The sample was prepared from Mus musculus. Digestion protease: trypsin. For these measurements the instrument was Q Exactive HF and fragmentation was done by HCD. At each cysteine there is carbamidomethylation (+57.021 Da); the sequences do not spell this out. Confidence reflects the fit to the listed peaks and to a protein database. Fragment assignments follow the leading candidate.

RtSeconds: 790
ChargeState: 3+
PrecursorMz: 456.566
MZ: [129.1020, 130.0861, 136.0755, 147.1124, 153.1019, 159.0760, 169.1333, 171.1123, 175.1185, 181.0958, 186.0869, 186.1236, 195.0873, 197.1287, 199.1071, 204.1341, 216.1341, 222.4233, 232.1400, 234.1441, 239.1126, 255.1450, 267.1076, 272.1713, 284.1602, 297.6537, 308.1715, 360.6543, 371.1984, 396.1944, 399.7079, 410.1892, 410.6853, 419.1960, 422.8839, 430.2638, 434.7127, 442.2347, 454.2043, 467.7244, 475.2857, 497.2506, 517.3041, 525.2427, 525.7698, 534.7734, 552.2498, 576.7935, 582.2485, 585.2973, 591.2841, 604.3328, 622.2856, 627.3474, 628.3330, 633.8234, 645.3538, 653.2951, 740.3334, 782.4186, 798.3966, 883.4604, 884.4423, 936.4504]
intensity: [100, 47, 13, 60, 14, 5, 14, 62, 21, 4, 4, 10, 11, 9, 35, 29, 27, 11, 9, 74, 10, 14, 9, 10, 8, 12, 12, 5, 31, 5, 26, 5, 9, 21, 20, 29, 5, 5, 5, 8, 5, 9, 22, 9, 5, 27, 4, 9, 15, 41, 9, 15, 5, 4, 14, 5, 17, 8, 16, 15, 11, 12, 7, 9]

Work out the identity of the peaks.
{"147.1124": "y(1)", "234.1441": "y(2)", "430.2638": "y(4)", "645.3538": "y(6)", "782.4186": "y(7)", "883.4604": "y(8)", "442.2347": "y(8)++", "534.7734": "y(10)++", "585.2973": "y(11)++", "633.8234": "y(12)++", "422.8839": "y(12)+++", "199.1071": "b(2)", "129.1020": "y(1)-H2O", "130.0861": "y(1)-NH3", "216.1341": "y(2)-H2O", "627.3474": "y(6)-H2O", "628.3330": "y(6)-NH3", "525.7698": "y(10)-H2O++", "181.0958": "b(2)-H2O", "171.1123": "a(2)", "159.0760": "int. TG", "169.1333": "int. PV-CO", "186.0869": "int. GQ", "197.1287": "int. PV", "239.1126": "int. TH", "284.1602": "int. SPV", "454.2043": "int. THQS"}

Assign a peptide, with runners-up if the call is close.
{"TPTGQTHQSPVSK": "very high, 99%"}